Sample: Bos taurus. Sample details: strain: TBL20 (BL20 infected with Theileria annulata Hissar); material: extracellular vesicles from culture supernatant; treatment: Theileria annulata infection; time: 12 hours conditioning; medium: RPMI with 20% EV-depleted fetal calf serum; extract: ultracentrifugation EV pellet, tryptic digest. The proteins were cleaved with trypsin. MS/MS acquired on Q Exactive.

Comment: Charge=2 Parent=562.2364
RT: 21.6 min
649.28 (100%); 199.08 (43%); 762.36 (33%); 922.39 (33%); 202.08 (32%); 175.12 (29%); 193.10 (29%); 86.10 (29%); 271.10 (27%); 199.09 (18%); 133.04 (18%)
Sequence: SNC(cam)ISEEER
Match confidence: confident, 99%
Modifications: carbamidomethylation on C3; Elemental formula: C42H70N14O20S; Calculated monoisotopic mass: 1122.4612 Da; Error: -2.6 ppm; Bonds covered: 4 of 8; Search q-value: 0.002; Protein: IQ motif containing GTPase activating protein 2 (IQGAP2, A0AAA9TLU6); Protein positions: 278-286; Precursor neutral mass: 1122.458 Da; Stretches of unproven order: S1-N2, S5-E8
Assigned peaks: 86.10 = imm(L/I), 133.04 = imm(C(cam)), 175.12 = y1, 202.08 = b2, 649.28 = y5, 762.36 = y6, 922.39 = y7